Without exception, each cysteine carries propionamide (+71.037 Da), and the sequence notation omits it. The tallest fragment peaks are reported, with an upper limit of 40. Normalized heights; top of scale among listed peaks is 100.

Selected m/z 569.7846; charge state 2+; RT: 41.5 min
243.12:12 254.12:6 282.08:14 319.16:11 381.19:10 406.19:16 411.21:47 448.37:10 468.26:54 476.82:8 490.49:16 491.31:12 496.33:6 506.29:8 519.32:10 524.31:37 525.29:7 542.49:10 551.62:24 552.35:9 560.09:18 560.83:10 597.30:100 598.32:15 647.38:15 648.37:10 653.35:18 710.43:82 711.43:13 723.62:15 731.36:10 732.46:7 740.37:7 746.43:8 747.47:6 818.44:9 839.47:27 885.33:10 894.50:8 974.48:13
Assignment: EGLELESYAK (prob. 99%)
Modifications: none
Calculated mass: 1137.5554 Da
Mass error: -0.6 ppm
Precursor neutral mass: 1137.555 Da
Residues the ladder does not order: E1-G2, Y8-K10
Explained peaks: {"b3-18": 282.08, "y3": 381.19, "b4-18": 411.21, "y4": 468.26, "y8^2": 476.82, "y9-18^2": 496.33, "b5-18": 524.31, "precursor-18^2": 560.83, "y5": 597.30, "y5 M+1": 598.32, "b6-18": 653.35, "y6": 710.43, "y6 M+1": 711.43, "b7-18": 740.37, "y7": 839.47, "b9-18": 974.48}

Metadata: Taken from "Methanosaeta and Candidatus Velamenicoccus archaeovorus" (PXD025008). Experimental condition: run type: fraction series; organism: Methanosaeta and Candidatus Velamenicoccus archaeovorus (enrichment culture); material: cells; medium: methanogenic medium with limonene as carbon source; extract: 10 000 S pellet (10kS cells); fraction: gel slice 04. The peptides come from proteins digested with trypsin. Instrument: LTQ Orbitrap Velos; fragmentation: CID. Low-resolution MS/MS; allow 0.5 m/z on fragment masses.